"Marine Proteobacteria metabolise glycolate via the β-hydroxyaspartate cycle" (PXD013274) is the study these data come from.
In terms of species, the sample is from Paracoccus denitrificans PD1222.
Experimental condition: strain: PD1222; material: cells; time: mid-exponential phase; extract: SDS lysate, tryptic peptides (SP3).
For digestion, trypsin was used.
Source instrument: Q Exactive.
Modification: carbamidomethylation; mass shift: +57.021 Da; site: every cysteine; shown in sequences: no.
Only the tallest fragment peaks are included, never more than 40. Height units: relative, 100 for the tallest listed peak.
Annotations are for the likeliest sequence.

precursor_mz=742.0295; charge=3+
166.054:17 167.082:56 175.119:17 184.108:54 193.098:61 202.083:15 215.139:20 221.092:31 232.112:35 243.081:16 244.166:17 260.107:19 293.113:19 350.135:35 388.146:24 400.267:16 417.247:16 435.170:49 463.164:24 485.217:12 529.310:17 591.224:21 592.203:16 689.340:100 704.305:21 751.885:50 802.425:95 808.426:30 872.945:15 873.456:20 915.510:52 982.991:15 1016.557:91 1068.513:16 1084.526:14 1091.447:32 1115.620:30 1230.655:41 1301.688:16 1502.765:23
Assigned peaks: 193.098: int GY-CO | 202.083: int SN | 215.139: int TL | 221.092: int GY | 232.112: a(2) | 243.081: b(2)-NH3 | 244.166: y(2) | 260.107: b(2) | 293.113: int YE | 350.135: int GYE | 388.146: int SNAD | 400.267: y(3) | 463.164: b(4)-NH3 | 529.310: y(4) | 591.224: b(5)-H2O | 592.203: b(5)-NH3 | 689.340: y(5) | 704.305: b(6)-H2O | 751.885: y(13)(2+) | 802.425: y(6) | 808.426: y(14)(2+) | 872.945: y(15)(2+) | 915.510: y(7) | 982.991: y(17)(2+) | 1016.557: y(8) | 1091.447: b(10)-H2O | 1115.620: y(9) | 1230.655: y(10) | 1301.688: y(11) | 1502.765: y(13)
Peptide: QMGYEISNADVTLICERPK
ID confidence: 99%
Other possibilities: none found
Formula: C94H154N26O32S2
Calculated monoisotopic mass: 2223.0664 Da
Matched intensity: 79%
Bond coverage: 14 of 18
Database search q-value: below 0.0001
Protein match: Bifunctional enzyme IspD/IspF (ispDF, A1B890)
Precursor neutral mass: 2223.067 Da
Order not fixed by the main ion series: Q1-M2, G3-Y4, S7-N8, P18-K19